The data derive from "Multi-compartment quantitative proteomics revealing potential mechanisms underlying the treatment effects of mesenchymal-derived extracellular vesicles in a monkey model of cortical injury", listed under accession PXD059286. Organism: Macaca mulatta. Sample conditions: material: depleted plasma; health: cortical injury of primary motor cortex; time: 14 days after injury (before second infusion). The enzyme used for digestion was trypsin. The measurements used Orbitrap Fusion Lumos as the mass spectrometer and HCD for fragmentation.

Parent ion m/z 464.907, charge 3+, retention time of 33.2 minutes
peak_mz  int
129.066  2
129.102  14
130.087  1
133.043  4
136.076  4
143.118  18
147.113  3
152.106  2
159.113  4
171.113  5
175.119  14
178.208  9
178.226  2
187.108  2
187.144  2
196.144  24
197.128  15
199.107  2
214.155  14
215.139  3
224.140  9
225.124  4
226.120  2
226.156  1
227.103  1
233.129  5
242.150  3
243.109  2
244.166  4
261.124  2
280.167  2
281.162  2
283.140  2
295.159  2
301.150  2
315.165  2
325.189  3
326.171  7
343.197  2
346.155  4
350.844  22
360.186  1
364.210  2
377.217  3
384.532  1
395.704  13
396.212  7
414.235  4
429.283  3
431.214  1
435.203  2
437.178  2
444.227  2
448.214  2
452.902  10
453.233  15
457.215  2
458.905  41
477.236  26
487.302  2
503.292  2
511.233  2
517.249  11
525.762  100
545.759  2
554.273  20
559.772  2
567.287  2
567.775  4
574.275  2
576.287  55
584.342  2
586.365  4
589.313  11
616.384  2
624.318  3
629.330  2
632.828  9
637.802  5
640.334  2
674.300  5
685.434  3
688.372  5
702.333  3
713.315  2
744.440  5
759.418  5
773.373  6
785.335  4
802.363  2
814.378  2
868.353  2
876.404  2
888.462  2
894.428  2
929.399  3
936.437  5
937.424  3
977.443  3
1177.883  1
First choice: QLTPYAQRMER
Estimated probability: 99%
Other possibilities: none
Molecular formula: C59H97N19O18S; Bonds covered: 8 of 10; Measured neutral mass: 1391.699 Da; Stretches of unproven order: Q7-R8, M9-E10
Fragment annotation: imm(Y) = 136.08, int(TP-CO) = 171.11, y1 = 175.12, int(LT-CO) = 187.14, int(LT-H2O) = 197.13, int(TP) = 199.11, a2 = 214.16, int(LT) = 215.14, b2-H2O = 224.14, b2-NH3 = 225.12, int(PY-CO) = 233.13, b2 = 242.15, int(PY) = 261.12, b3-H2O = 325.19, b3-NH3 = 326.17, b3 = 343.20, y8+++ = 350.84, y5++ = 360.19, y6++ = 395.70, y3 = 435.20, parent-H2O+++ = 458.91, y7++ = 477.24, y8-NH3++ = 517.25, y8++ = 525.76, y9-H2O++ = 567.29, y9-NH3++ = 567.78, y4-NH3 = 574.28, y9++ = 576.29, y10-NH3++ = 624.32, y10++ = 632.83, y5-NH3 = 702.33, y6-NH3 = 773.37, y7-NH3 = 936.44